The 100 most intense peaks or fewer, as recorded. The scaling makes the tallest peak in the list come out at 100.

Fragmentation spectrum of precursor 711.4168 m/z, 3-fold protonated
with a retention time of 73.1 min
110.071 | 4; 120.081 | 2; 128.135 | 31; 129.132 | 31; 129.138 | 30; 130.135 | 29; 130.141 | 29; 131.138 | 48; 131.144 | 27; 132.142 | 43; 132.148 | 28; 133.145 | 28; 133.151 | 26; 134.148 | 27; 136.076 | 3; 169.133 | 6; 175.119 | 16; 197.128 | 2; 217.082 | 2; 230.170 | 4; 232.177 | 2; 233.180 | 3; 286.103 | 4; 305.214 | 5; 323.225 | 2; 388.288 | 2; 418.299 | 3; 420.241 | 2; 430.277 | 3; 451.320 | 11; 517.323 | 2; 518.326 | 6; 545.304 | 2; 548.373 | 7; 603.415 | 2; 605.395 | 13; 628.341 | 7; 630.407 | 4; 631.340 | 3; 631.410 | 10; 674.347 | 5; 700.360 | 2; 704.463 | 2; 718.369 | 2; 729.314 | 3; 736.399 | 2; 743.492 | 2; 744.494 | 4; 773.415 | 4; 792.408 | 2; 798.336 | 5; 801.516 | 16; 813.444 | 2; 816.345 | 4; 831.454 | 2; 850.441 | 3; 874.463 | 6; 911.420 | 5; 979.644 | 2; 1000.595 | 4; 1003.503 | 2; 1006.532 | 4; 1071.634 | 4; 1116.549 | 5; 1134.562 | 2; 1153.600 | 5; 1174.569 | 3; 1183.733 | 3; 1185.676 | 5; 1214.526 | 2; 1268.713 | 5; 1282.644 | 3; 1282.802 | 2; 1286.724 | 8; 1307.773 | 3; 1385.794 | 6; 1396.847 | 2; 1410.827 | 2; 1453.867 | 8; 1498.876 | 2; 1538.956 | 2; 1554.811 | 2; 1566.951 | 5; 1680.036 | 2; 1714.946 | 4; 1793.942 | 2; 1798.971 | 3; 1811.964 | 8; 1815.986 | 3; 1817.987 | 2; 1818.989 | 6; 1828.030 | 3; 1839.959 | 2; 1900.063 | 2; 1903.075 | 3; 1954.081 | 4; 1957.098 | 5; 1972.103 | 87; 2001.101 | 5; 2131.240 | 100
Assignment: [TMTpro]-LK[TMTpro]EFGVNGLIYDR - 90%
Modified residues: a TMTpro tag on the N-terminus and a TMTpro tag on K2 | Calculated mass: 2131.2287 Da | Bond coverage: 11 of 12 | Observed mass: 2131.229 Da
Peak identities: imm F 120.081 | reporter 128.135 | reporter 129.132 | reporter 129.138 | reporter 130.135 | reporter 130.141 | reporter 131.138 | reporter 131.144 | reporter 132.142 | reporter 132.148 | reporter 133.145 | reporter 133.151 | reporter 134.148 | imm Y 136.076 | y1 175.119 | tag ion 305.214 | b1 418.299 | y6 736.399 | y7 850.441 | b3 979.644 | y9 1006.532 | y10 1153.600 | b5 1183.733 | y11 1282.644 | b6 1282.802 | b7 1396.847 | b8 1453.867 | a9 1538.956 | b9 1566.951 | b10 1680.036 | y12 1714.946
Likely co-fragmented peptide: [TMTpro]-GVGIISEGNETVEDIAAR, charge 3, m/z 712.05; its peaks: y4 430.277 | b3 518.326 | y5 545.304 | b4 631.410 | y6 674.347 | b5 744.494 | y7 773.415 | y8 874.463 | y9 1003.503 | y11 1174.569

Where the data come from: Sample organism: Rattus norvegicus. The sample: material: hippocampus; time: aged (70 weeks old at start); tmt mix: ethanol gavage and water gavage rats; fraction: 15. The proteins had been digested by trypsin. Measurements were performed with Q Exactive HF as the instrument.